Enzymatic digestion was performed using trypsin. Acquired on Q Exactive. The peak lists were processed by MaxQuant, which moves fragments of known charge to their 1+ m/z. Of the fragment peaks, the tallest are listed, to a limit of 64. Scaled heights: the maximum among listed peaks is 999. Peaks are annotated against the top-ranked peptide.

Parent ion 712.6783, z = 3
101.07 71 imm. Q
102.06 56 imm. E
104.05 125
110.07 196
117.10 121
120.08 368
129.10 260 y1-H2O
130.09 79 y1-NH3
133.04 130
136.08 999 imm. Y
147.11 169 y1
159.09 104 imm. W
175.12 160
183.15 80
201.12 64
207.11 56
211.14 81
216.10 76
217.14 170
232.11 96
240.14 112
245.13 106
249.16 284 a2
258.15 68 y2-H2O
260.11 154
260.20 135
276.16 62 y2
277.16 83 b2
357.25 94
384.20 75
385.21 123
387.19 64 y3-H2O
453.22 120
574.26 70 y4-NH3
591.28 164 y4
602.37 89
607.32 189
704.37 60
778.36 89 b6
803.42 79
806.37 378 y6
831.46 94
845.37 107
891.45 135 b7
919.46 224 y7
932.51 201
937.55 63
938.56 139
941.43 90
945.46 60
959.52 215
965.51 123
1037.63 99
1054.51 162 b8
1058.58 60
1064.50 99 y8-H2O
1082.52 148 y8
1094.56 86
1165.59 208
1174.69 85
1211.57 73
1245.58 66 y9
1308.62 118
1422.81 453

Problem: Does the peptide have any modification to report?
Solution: No.

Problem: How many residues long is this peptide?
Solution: Residues: 16.

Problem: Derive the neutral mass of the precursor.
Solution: Evaluating 3 × (m/z − 1.00728) gives 2135.013 Da.

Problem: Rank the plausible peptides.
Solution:
* YLDEKEIYYLSQWEEK, probability 99%

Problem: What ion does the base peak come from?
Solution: m/z 136.08 is due to imm. Y, that is, the immonium ion of tyrosine.

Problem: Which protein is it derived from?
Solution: Retrotransposon hot spot (RHS) protein, putative (3B10.235, Q584M5), residues 144 to 159; number of other genes with the same peptide: 4.

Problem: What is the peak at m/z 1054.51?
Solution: The ion observed at m/z 1054.51 is b8. It represents the first 8 residues (YLDEKEIY), charge 1+.

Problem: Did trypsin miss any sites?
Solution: It contains 1, located after K5.